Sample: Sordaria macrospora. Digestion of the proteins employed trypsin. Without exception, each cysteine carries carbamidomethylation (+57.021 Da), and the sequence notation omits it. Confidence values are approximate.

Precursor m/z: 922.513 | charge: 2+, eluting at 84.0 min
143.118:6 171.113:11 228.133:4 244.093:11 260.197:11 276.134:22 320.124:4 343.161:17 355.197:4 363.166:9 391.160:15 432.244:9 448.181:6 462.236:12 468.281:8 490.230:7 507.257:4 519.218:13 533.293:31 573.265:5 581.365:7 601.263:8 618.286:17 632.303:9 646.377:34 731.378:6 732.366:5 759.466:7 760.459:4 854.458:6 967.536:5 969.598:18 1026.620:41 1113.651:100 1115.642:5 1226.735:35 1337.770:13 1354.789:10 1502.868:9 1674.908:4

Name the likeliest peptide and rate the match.
VAGDFQISGPLIITGDLK
Certainty: 0.99
Lower-ranked matches: none in contention

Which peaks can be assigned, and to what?
- y_2 +LK, 260.197
- y_4 +GD, 432.244
- y_5 +T, 533.293
- y_6 +I, 646.377
- y_7 +I, 759.466
- y_9 +PL, 969.598
- y_10 +G, 1026.620
- y_11 +S, 1113.651
- y_12 +I, 1226.735
- y_13 +Q, 1354.789
- b_2 +VA, 171.113
- b_3 +G, 228.133
- b_4 +D, 343.161
- b_5 +F, 490.230
- b_6 +Q, 618.286
- b_7 +I, 731.378
- y_13-NH3, 1337.770
- b_6-NH3, 601.263
- a_2, 143.118
- a_5, 462.236
- AGD internal, 244.093
- FQ internal, 276.134
- GDF internal, 320.124
- ISGP internal, 355.197
- DFQ internal, 391.160
- GDFQ internal, 448.181

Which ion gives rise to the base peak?
The ion observed at m/z 1113.651 is y_11. It represents the last 11 residues (SGPLIITGDLK), charge 1+.

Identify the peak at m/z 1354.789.
The identity of the m/z 1354.789 peak is y_13: the last 13 residues (QISGPLIITGDLK), charge 1+.

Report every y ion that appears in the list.
y2, y4, y5, y6, y7, y9, y10, y11, y12 and y13.

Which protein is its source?
Uncharacterized protein (SMACR_05542, A0A8S9A1P9), residues 59 to 76.